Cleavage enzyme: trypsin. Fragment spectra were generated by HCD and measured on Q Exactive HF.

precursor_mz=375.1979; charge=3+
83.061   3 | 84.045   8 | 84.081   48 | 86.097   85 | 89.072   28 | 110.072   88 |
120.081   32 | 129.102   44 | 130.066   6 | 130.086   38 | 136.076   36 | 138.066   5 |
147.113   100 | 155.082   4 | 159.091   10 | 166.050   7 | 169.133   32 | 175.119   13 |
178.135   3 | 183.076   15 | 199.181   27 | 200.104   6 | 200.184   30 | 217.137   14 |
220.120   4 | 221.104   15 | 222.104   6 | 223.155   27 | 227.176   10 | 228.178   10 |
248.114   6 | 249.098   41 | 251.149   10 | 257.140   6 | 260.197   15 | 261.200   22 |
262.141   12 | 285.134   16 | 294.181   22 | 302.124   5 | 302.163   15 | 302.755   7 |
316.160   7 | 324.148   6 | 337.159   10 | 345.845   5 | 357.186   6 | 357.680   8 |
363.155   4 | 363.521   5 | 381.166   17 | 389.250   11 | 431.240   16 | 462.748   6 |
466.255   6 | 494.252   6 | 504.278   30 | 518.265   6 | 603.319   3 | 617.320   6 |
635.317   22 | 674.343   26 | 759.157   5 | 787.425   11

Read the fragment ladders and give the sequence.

At charge 3+, a precursor m/z of 375.1979 gives a neutral mass of 1122.572 Da.

y ladder, starting at 19.018 for water plus a proton, read from the C-terminus:
y1 147.113: +128.095 = K
y2 294.181: +147.068 = F
y3 431.240: +137.059 = H
y4 617.320: +186.080 = W
y5 674.343: +57.023 = G
y6 787.425: +113.082 = L/I
From the last y ion to the intact peptide (MH+): 336.15 = an unresolved gap

b series (read from the N-terminus; start 1.007, a proton):
b2 200.104: +199.097 = a gap consistent with A + Q
b3 337.159: +137.055 = H

That gives [199.097 Da]HLGWHFK; these steps do not settle the rest. Any L could be I.

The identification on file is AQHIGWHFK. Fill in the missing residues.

AQ accounts for the 199.097 gap (calc. 199.096).
Total: 1122.572 Da calculated, 1122.572 Da from the precursor.

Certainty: very strong
Peaks accounted for: 84.045 (imm. Q-NH3) | 84.081 (imm. K-NH3) | 86.097 (imm. L/I) | 110.072 (imm. H) | 120.081 (imm. F) | 129.102 (y1-H2O) | 130.086 (y1-NH3) | 147.113 (y1) | 159.091 (imm. W) | 183.076 (b2-NH3) | 200.104 (b2) | 223.155 (internal-HI-CO) | 251.149 (internal-HI) | 257.140 (internal-HF-CO) | 285.134 (internal-HF) | 294.181 (y2) | 324.148 (internal-WH) | 337.159 (b3) | 381.166 (internal-GWH) | 431.240 (y3) | 462.748 (y7²⁺) | 494.252 (internal-HIGW) | 518.265 (y8-NH3²⁺) | 617.320 (y4) | 674.343 (y5) | 787.425 (y6)